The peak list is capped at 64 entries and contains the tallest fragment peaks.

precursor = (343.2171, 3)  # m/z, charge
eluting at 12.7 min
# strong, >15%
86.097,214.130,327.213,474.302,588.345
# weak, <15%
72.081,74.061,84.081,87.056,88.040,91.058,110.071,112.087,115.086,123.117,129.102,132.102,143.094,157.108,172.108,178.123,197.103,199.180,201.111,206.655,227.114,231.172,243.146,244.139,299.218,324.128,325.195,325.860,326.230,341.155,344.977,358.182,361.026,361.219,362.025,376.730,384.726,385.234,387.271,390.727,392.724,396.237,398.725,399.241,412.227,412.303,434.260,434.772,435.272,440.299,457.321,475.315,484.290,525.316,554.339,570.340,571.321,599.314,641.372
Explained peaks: y1 +L 132.102, y2 +V 231.172, y3 +R 387.271, y4 +S 474.302, y5 +N 588.345, b2 +GR 214.130, b3 +I 327.213, b4 +I 440.299, b5 +N 554.339, b6 +S 641.372, b7 2+ +R 399.241, y5-H2O 570.340, y5-NH3 571.321, b2-NH3 197.103, b7-NH3 2+ 390.727, a3 299.218, a4 412.303, internal SR 244.139, internal NSR 358.182, Imm-V 72.081, Imm-L/I 86.097, Imm-N 87.056, Imm-R-NH3 112.087
Top hit: GRIINSRVL
Probability: 99%
Modifications: none
Molecular formula: C44H82N16O12
Precursor mass error: -0.3 ppm
Backbone bonds with an ion: 7 of 8
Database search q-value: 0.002
Protein: ELAV-like protein 1 (ELAVL1, Q15717)
Protein positions: 130-138
Species: Homo sapiens
Order taken from the database: G1-R2

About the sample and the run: Taxon: Homo sapiens. Immunopeptidomes of renal cell carcinoma tumours from 13 patients were profiled to find tumour-specific HLA class I ligands and neoantigens. Patient exome sequencing gave personalised protein databases. Peptides were identified by database search and de novo sequencing, and each tumour's peptides were fractionated and run as a fraction series. Sample conditions: material: kidney tumour tissue; clinical group: renal cell carcinoma; extract: HLA class I immunopeptides (W6/32 immunoprecipitation); fraction: 2. The workflow contained no protease digestion step. Analysis was carried out on Q Exactive HF.